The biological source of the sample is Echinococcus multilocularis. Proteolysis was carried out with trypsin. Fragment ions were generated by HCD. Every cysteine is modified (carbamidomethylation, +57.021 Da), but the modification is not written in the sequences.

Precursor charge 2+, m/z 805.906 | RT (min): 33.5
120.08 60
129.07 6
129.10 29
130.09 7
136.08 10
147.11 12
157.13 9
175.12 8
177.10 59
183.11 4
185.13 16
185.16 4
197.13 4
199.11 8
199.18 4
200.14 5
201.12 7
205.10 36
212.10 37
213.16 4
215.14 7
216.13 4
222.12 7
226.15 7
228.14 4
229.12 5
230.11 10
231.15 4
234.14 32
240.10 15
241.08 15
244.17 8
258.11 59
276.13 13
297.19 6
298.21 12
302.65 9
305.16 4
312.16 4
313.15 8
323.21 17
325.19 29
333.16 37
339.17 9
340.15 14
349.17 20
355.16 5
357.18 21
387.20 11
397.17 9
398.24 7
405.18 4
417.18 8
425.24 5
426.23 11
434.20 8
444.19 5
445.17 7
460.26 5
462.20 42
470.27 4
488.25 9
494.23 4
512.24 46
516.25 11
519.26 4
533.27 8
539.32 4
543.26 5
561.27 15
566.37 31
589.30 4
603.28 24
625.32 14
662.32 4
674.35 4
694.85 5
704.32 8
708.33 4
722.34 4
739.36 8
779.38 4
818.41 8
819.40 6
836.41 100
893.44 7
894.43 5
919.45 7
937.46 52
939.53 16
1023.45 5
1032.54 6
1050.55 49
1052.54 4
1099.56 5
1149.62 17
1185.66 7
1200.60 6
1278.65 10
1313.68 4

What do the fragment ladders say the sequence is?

At charge 2+, a precursor m/z of 805.906 gives a neutral mass of 1609.797 Da.

y ladder as read from the C-terminus, with water plus a proton (19.018) as the base:
y1 147.11: +128.09 = K
y2 234.14: +87.03 = S
y3 349.17: +115.03 = D
y4 512.24: +163.07 = Y
y5 625.32: +113.08 = L/I
y6 739.36: +114.04 = N
y7 836.41: +97.05 = P
y8 937.46: +101.05 = T
y9 1050.55: +113.09 = L/I
y10 1149.62: +99.07 = V
y11 1278.65: +129.03 = E
Last y ion to whole peptide (MH+): 332.15 = a gap (residues unknown)

b series, read from the N-terminus, starting from a proton (1.007):
b2 205.10: +204.09 = possibly F + G
b3 333.16: +128.06 = Q
b4 462.20: +129.04 = E
b5 561.27: +99.07 = V
b6 674.35: +113.08 = L/I

Together the steps give {204.09}QEVLTPNLYDSK, with each open stretch written as its mass. Any L could be I.

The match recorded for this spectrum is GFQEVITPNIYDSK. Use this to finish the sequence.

204.09 Da is GF, whose residues add up to 204.090.
Whole peptide: calculated 1609.799 Da, measured 1609.797.

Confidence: 99%
Identified fragments:
120.08: F immonium
129.10: y1-H2O
130.09: y1-NH3
136.08: Y immonium
147.11: y1
177.10: a2
185.16: int VI-CO
197.13: int IT-H2O
199.11: int TP
200.14: int NI-CO
201.12: int EV-CO
205.10: b2
212.10: int PN
213.16: int VI
215.14: int IT
216.13: y2-H2O
228.14: int NI
229.12: int EV
230.11: int QE-CO
234.14: y2
240.10: int QE-H2O
258.11: int QE
276.13: int FQ
305.16: a3
313.15: int TPN
325.19: int PNI
333.16: b3
339.17: int QEV-H2O
349.17: y3
357.18: int QEV
405.18: int FQE
426.23: int ITPN
434.20: a4
444.19: b4-H2O
445.17: b4-NH3
462.20: b4
488.25: int PNIY
494.23: y4-H2O
512.24: y4
533.27: a5
543.26: b5-H2O
561.27: b5
603.28: int PNIYD
625.32: y5
674.35: b6
694.85: y12-H2O^2
722.34: y6-NH3
739.36: y6
818.41: y7-H2O
836.41: y7
919.45: y8-H2O
937.46: y8
1032.54: y9-H2O
1050.55: y9
1149.62: y10
1278.65: y11